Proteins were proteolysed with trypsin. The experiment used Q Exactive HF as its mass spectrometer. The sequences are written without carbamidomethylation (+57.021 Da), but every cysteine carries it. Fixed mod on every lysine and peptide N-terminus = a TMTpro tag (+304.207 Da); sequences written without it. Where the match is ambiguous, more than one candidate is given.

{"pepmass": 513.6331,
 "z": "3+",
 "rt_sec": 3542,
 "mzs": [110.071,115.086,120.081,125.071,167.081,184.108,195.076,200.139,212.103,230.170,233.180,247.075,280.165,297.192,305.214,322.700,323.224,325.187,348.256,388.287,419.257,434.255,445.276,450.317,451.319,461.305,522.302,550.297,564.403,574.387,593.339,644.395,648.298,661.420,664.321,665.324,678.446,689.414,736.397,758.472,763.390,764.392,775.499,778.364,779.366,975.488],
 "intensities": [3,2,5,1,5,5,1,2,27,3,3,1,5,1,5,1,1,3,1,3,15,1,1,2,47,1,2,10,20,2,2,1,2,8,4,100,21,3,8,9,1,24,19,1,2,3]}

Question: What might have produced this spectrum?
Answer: NMDVPNIK (0.99)

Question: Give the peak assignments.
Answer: 184.108 (PN-CO internal) | 212.103 (PN internal) | 247.075 (MD internal) | 305.214 (tag ion) | 325.187 (PNI internal) | 419.257 (b1) | 451.319 (y1) | 522.302 (a2) | 550.297 (b2) | 564.403 (y2) | 648.298 (b3-NH3) | 661.420 (y3-NH3) | 665.324 (b3) | 678.446 (y3) | 736.397 (a4) | 758.472 (y4-NH3) | 764.392 (b4) | 775.499 (y4) | 975.488 (b6)

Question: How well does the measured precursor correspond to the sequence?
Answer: The error is -0.6 ppm, given a calculated m/z of 513.6334.

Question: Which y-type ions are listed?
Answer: y1, y2, y3 and y4.